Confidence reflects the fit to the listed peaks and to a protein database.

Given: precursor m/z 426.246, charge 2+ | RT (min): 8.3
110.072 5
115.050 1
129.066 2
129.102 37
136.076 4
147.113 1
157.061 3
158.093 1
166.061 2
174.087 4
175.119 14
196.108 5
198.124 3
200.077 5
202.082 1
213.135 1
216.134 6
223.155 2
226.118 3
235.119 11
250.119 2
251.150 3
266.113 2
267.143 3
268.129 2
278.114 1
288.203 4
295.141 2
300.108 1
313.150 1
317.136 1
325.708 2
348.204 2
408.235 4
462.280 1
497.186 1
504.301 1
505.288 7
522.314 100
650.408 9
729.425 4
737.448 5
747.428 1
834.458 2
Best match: NSKPHIR [confident, 99%]
Theoretical neutral mass: 850.4773 Da
Intensity explained: 68%
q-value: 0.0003
Species: Apis mellifera
Marked peaks: 175.119 is y1, 288.203 is y2, 522.314 is y4, 650.408 is y5, 325.708 is y5++, 737.448 is y6, 202.082 is b2, 158.093 is y1-NH3, 408.235 is y3-NH3, 504.301 is y4-H2O, 505.288 is y4-NH3, 313.150 is b3-NH3, 174.087 is a2, 198.124 is internal-SK-H2O, 216.134 is internal-SK, 223.155 is internal-HI-CO, 235.119 is internal-PH, 251.150 is internal-HI, 348.204 is internal-PHI, 110.072 is immonium H

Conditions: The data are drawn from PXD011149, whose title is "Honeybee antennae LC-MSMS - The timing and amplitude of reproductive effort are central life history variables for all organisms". Derived from Apis mellifera. The proteins were cleaved with trypsin. The peptides were measured on Q Exactive.